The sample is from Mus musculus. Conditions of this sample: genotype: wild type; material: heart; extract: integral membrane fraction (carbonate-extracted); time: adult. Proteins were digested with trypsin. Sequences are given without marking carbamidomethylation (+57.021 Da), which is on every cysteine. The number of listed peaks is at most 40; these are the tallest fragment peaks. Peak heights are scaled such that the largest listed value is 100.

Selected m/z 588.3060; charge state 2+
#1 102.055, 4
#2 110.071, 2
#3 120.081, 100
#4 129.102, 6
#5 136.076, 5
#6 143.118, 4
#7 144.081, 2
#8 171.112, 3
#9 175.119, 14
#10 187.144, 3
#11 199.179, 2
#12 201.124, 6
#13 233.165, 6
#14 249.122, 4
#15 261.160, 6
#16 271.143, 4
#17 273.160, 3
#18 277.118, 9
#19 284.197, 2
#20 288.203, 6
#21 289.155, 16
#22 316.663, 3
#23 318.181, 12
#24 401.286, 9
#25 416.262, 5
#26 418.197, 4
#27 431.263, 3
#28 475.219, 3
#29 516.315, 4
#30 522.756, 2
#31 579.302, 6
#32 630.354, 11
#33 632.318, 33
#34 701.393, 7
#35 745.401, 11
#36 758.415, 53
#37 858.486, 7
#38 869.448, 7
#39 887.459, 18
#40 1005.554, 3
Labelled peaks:
imm E: 102.06
imm F: 120.08
y1: 175.12
internal-FE-CO: 249.12
a2: 261.16
b2-H2O: 271.14
internal-FE: 277.12
y2: 288.20
b2: 289.16
y3: 401.29
b3: 418.20
b4: 475.22
y4: 516.32
precursor-H2O^2: 579.30
y5: 630.35
y6: 701.39
y7: 758.42
y8-H2O: 869.45
y8: 887.46
Assignment: [+27.9949]-IFEGANDILR - high
PTMs: formylation on the N-terminus; Chemical formula: C52H82N14O17; Theoretical neutral mass: 1174.5982 Da; Error: -0.7 ppm; Explained intensity: 70%; From protein: Very long-chain specific acyl-CoA dehydrogenase, mitochondrial (Acadvl, P50544); Protein positions: 461-470; Taxon: Mus musculus; Observed mass: 1174.597 Da; Residues the ladder does not order: I1-F2